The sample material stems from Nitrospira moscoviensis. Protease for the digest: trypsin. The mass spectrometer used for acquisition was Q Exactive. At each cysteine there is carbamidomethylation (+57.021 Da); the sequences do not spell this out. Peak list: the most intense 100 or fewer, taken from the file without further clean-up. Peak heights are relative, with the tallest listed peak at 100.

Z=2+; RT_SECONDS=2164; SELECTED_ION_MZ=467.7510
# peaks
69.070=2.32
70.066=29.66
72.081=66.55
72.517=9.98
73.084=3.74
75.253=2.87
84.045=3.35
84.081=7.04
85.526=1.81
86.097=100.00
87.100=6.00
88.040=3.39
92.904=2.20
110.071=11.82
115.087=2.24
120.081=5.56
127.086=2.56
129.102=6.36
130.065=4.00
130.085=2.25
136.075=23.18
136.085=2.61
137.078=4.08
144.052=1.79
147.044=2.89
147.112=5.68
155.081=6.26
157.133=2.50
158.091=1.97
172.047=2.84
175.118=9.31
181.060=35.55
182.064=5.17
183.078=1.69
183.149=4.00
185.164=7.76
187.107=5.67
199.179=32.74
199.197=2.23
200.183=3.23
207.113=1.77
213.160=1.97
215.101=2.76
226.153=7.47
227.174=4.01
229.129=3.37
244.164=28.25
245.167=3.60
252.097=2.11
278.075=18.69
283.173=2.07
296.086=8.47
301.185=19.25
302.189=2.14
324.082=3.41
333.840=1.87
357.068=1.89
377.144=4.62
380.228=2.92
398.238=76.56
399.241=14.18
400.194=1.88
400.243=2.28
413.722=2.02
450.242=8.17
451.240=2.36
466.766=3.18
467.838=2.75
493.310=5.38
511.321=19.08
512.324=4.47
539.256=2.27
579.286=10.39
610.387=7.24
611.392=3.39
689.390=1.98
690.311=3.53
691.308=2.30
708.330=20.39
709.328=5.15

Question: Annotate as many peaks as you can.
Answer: 175.118 -> y1, 450.242 -> y4, 579.286 -> y5, 708.330 -> y6, 227.174 -> b2, 158.091 -> y1-NH3, 229.129 -> y2-NH3, 690.311 -> y6-H2O, 199.179 -> a2, 84.045 -> immonium E-H2O, 86.097 -> immonium L/I, 120.081 -> immonium F, 87.100 -> immonium L/I isotope, 200.183 -> a2 isotope, 691.308 -> y6-H2O isotope, 709.328 -> y6 isotope

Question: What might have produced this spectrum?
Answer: {"LIEEGFAR": 0.98}